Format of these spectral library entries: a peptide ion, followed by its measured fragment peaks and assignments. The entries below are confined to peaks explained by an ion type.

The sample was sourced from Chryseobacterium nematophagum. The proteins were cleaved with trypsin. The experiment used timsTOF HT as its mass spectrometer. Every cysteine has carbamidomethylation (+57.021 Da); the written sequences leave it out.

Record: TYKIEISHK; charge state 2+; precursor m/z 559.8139
237.1239 -- 10 = a2, 284.1709 -- 4 = y2, 338.1801 -- 3 = int. ISH, 371.2065 -- 4 = y3, 418.7515 -- 4 = y7-H2O^2+, 427.7608 -- 17 = y7^2+, 467.2277 -- 5 = int. EISH, 484.2878 -- 17 = y4, 506.3002 -- 4 = b4, 551.3115 -- 5 = parent-NH3^2+,
595.3150 -- 5 = y5-H2O, 613.3301 -- 40 = y5, 708.4026 -- 10 = y6-H2O, 726.4141 -- 100 = y6, 748.4266 -- 5 = b6, 854.5108 -- 20 = y7, 1017.5696 -- 4 = y8
Posterior probability: 99%

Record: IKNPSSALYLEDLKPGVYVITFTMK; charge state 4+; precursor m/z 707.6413
358.1598 -- 28 = int. LED, 379.1944 -- 14 = y3, 382.2447 -- 14 = int. KPGV, 526.2661 -- 22 = y4, 619.3088 -- 22 = int. PSSALY, 627.3178 -- 43 = y5, 698.3847 -- 85 = b7, 740.3986 -- 100 = y6, 740.4277 -- 17 = y13-NH3^2+, 783.4674 -- 21 = a8,
811.4675 -- 97 = b8, 839.4728 -- 16 = y7, 913.5007 -- 16 = b17^2+, 927.4948 -- 16 = y16^2+, 974.5316 -- 52 = b9, 995.0356 -- 28 = b18^2+, 1000.5378 -- 14 = y17-NH3^2+, 1002.5430 -- 18 = y8, 1065.5818 -- 27 = y18^2+, 1255.6843 -- 69 = y11,
1496.8545 -- 51 = y13, 1740.9325 -- 56 = y15, 1854.0125 -- 83 = y16, 2088.1345 -- 42 = b19
Posterior probability: 99%

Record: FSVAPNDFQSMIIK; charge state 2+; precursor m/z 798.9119
258.1445 -- 3 = int. SVA, 316.1653 -- 12 = b3-H2O, 327.1279 -- 3 = int. PND, 334.1752 -- 12 = b3, 373.2812 -- 3 = y3, 377.2181 -- 2 = a4, 387.2037 -- 3 = b4-H2O, 405.2151 -- 9 = b4, 504.3150 -- 1 = y4, 591.3541 -- 4 = y5,
602.2569 -- 2 = int. PNDFQ, 632.3228 -- 13 = y11^2+, 719.4109 -- 2 = y6, 789.9062 -- 3 = parent-H2O^2+, 866.4809 -- 6 = y7, 981.5065 -- 4 = y8, 1095.5565 -- 2 = y9, 1175.5859 -- 2 = y10-NH3, 1192.6088 -- 100 = y10, 1263.6362 -- 10 = y11,
1596.8105 -- 7 = parent
Posterior probability: 99%

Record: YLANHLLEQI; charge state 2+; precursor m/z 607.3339
277.1578 -- 24 = b2, 695.3506 -- 71 = b6-NH3, 712.3796 -- 44 = b6, 825.4645 -- 45 = b7, 866.4734 -- 37 = y7, 919.4902 -- 75 = y8-H2O, 937.5153 -- 91 = y8, 954.4975 -- 100 = b8, 1082.5605 -- 58 = b9
Posterior probability: 99%